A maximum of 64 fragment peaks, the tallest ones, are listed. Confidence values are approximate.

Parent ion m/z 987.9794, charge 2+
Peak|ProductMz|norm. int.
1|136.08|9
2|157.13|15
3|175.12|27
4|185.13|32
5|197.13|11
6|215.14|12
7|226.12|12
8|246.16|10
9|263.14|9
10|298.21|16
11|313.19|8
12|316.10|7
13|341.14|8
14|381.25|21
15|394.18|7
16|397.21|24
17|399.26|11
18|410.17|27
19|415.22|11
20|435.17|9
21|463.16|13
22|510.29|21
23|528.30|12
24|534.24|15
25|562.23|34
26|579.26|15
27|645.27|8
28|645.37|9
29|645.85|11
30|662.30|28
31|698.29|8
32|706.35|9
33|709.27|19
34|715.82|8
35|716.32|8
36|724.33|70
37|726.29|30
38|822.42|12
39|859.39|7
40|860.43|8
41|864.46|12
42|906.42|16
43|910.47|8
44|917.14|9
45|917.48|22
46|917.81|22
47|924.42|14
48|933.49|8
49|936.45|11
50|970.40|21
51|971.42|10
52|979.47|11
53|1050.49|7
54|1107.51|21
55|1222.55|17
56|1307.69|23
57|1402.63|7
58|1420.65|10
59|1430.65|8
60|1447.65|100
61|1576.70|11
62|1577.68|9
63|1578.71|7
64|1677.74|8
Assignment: ALLTEPQDGNNS[+27.9949]FNSLAR (confidence 45%); ALLTEPQDGNNSFNS[+27.9949]LAR (confidence 40%)
Positional isomers that this scan does not fully resolve.
Assigned peaks for the first candidate: a2 157.13; y1 175.12; b2 185.13; internal LT-H2O 197.13; internal LT 215.14; internal PQ 226.12; y2 246.16; b3 298.21; internal PQD 341.14; b4-H2O 381.25; b4 399.26; b5-H2O 510.29; b5 528.30; y13-NH3++ 715.82; y13-NH3++ isotope 716.32; y13++ 724.33; y8 936.45; precursor-NH3++ 979.47; y9 1050.49; y10 1107.51; y11 1222.55; y13 1447.65; y14 1576.70; y15 1677.74

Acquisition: The sample: organism: Synechococcus; treatment: uninfected. Enzymatic digestion was performed using trypsin. Instrument = Q Exactive; fragmentation = HCD.